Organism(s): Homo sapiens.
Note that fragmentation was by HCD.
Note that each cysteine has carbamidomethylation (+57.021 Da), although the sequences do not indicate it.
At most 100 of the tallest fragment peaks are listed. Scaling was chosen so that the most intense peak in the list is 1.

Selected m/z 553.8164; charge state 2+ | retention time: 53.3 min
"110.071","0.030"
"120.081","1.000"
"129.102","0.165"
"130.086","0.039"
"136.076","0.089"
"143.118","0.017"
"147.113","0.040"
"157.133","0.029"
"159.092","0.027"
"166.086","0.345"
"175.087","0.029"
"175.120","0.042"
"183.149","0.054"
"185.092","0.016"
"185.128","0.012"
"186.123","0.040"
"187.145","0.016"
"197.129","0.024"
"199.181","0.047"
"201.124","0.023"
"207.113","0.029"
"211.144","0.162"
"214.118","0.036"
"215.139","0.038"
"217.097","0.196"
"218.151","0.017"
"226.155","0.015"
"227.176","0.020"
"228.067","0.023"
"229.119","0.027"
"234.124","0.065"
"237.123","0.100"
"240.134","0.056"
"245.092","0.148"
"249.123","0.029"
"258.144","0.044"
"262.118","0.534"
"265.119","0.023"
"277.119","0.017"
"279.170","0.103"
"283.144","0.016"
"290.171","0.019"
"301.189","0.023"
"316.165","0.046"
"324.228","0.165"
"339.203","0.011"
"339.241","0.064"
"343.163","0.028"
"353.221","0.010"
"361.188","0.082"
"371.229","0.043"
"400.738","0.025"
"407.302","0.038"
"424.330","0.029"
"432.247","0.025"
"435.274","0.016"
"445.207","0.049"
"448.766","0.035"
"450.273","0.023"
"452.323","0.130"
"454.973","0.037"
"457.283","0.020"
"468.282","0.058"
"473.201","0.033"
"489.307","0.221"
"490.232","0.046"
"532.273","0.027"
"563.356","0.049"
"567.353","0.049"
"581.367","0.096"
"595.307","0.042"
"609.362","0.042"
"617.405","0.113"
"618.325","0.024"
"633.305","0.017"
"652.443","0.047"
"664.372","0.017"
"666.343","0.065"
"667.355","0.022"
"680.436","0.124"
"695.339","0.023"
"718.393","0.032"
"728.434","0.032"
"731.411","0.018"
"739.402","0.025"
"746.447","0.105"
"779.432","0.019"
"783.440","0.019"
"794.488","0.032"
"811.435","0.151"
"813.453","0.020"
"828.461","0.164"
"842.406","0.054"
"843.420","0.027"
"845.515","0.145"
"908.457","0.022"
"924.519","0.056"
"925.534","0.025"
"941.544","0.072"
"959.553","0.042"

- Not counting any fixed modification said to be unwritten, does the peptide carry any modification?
  No, none.

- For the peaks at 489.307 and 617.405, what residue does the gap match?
  Gap of 128.098 observed, consistent with residue mass 128.095 for lysine (K).

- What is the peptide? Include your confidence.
  1. FNVEKPLIF [0.99]

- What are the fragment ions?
  immonium F 120.08
y1 166.09
internal PL-CO 183.15
internal NV-CO 186.12
internal LI-CO 199.18
internal VE-CO 201.12
internal PL 211.14
internal NV 214.12
internal KP 226.16
internal LI 227.18
internal VE 229.12
a2 234.12
internal EK-H2O 240.13
b2-NH3 245.09
internal EK 258.14
b2 262.12
y2 279.17
internal PLI 324.23
internal KPL 339.24
internal NVE 343.16
b3 361.19
internal KPLI 452.32
internal EKPL 468.28
b4-NH3 473.20
y4 489.31
b4 490.23
y5 617.41
b5 618.33
y6-H2O 728.43
y6 746.45
b7-NH3 811.44
b7 828.46
y7 845.52
b8-NH3 924.52
b8 941.54
y8 959.55

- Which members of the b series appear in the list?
  b2, b3, b4, b5, b7 and b8.

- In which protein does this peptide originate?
  Proline dehydrogenase 1, mitochondrial (PRODH, O43272), residues 401 to 409.

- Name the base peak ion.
  The annotation at m/z 120.081 is immonium F, which stands for the immonium ion of phenylalanine.

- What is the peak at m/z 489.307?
  The peak at m/z 489.307 is y4: the last 4 residues (PLIF), charge 1+.